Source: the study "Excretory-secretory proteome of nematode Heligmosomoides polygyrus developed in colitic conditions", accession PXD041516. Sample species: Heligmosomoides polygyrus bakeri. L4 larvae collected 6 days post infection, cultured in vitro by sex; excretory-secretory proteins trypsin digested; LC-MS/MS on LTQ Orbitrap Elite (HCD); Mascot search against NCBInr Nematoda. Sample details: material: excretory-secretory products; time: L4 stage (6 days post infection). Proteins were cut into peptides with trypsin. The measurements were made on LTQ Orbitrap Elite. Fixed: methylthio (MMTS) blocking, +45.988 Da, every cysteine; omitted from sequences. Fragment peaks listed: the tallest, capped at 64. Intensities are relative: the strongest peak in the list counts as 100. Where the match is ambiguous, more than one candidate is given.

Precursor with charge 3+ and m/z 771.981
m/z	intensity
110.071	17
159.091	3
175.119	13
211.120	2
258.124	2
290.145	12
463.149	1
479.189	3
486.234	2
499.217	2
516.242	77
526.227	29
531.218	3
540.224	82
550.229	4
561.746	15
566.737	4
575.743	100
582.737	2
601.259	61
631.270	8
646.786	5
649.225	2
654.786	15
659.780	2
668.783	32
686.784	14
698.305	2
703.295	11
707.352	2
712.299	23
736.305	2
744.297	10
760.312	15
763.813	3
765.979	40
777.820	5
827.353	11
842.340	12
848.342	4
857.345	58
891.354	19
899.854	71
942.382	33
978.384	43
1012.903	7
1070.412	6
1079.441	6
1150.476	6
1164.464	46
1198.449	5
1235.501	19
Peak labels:
  175.119 y1 +R
  290.145 y2 +D
  516.242 y4 +PE
  631.270 y5 +D
  760.312 y6 +E
  891.354 y7 +M
  978.384 y8 +S
  1164.464 y9 +W
  582.737 y9^2
  1235.501 y10 +A
  686.784 y11^2 +H
  744.297 y12^2 +D
  857.345 y14^2 +PE
  486.234 b4
  601.259 b5 +D
  698.305 b6 +P
  827.353 b7 +E
  942.382 b8 +D
  1079.441 b9 +H
  540.224 b9^2
  1150.476 b10 +A
  575.743 b10^2
  668.783 b11^2 +W
  712.299 b12^2 +S
  777.820 b13^2 +M
  842.340 b14^2 +E
  899.854 b15^2 +D
  1012.903 b17^2 +PE
  1070.412 b18^2 +D
  499.217 y4-17
  848.342 y14-18^2
  211.120 b2-17
  531.218 b9-18^2
  566.737 b10-18^2
  659.780 b11-18^2
  703.295 b12-18^2
  765.979 prec-18^3
  258.124 int(AW)
  463.149 int(SMED)
  479.189 int(PEDH)
  550.229 int(PEDHA)
  736.305 int(PEDHAW)
  110.071 immonium H
  159.091 immonium W
Proposed sequence: AREEDPEDHAWSMEDPEDR
Probability: 0.99
Modifications: none | Monoisotopic mass: 2312.9240 Da | Matched intensity: 92% | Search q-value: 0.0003 | Species: Heligmosomoides polygyrus | Precursor neutral mass: 2312.921 Da